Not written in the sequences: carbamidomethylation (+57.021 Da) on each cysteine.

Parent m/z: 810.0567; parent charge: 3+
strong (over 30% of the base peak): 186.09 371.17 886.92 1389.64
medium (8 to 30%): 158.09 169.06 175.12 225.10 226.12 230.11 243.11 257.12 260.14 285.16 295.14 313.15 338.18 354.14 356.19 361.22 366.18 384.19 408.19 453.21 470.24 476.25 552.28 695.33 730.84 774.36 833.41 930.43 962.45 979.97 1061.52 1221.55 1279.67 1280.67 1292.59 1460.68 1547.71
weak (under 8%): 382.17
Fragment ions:
- 175.12: y1
- 361.22: y3
- 476.25: y4
- 833.41: y7
- 962.45: y8
- 1061.52: y9
- 1221.55: y10
- 1292.59: y11
- 1389.64: y12
- 695.33: y12 2+
- 1460.68: y13
- 730.84: y13 2+
- 1547.71: y14
- 774.36: y14 2+
- 886.92: y16 2+
- 930.43: y17 2+
- 979.97: y18 2+
- 186.09: b2
- 243.11: b3
- 371.17: b4
- 470.24: b5
- 230.11: y4-NH3 2+
- 169.06: b2-NH3
- 225.10: b3-H2O
- 354.14: b4-NH3
- 453.21: b5-NH3
- 552.28: b6-NH3
- 158.09: a2
- 226.12: int PQ
- 257.12: int AGQ
- 285.16: int GQV
- 295.14: int SPQ-H2O
- 313.15: int SPQ
- 356.19: int AGQV
- 384.19: int PQSA
Plausible peptides:
1) NAGQVVSPQSAPACVENKN[Deamidated]DVSR [leaning]
2) NAGQVVSPQSAPACVEN[Deamidated]KNDVSR [doubtful]
Protein match: Sodium-driven chloride bicarbonate exchanger (SLC4A10, Q6U841); Residues: 255-277; Neutral mass: 2427.148 Da

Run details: Source species: Homo sapiens. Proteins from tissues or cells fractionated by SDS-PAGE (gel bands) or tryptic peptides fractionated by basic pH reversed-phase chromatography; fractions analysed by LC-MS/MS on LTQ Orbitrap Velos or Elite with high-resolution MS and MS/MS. Enzymatic digestion was performed using trypsin. Fragmentation was done with HCD.